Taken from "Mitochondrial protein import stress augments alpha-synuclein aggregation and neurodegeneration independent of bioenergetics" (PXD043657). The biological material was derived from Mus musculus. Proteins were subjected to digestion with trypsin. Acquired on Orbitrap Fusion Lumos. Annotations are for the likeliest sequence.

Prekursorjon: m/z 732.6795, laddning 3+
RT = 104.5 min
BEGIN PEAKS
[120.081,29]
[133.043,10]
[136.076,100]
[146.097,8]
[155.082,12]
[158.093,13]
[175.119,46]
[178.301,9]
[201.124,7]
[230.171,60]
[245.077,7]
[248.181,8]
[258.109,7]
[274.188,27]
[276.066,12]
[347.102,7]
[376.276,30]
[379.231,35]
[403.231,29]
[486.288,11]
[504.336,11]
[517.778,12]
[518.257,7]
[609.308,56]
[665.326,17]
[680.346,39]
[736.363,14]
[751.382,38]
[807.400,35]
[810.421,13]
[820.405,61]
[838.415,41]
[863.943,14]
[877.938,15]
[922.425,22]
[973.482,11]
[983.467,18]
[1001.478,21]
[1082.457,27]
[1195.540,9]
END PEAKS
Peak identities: 175.119 y(1), 274.188 y(2), 403.231 y(3), 518.257 y(4), 665.326 y(5), 736.363 y(6), 807.400 y(7), 922.425 y(8), 1082.457 y(9), 1195.540 y(10), 609.308 b(3), 680.346 b(4), 751.382 b(5), 838.415 b(6), 1001.478 b(7), 158.093 y(1)-NH3, 820.405 b(6)-H2O, 983.467 b(7)-H2O, 810.421 a(6), 973.482 a(7), 245.077 int. DE, 258.109 int. DAA, 276.066 int. C(cam)D, 347.102 int. C(cam)DA, 120.081 immonium F, 133.043 immonium C(cam), 136.076 immonium Y, 230.171 tag ion
Best candidate: (tmt)-TYDAASYLC(cam)DAAFDEVR
How sure: secure
Modified residues: a TMT 6/10/11-plex tag on the N-terminus and carbamidomethylation on C9
Calculated monoisotopic mass: 2195.0044 Da
Precursor error: +5.6 ppm
Matched intensity: 82%
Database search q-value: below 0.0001
Protein's organism: Mus musculus
Observed mass: 2195.017 Da
Residues the ladder does not order: T1-D3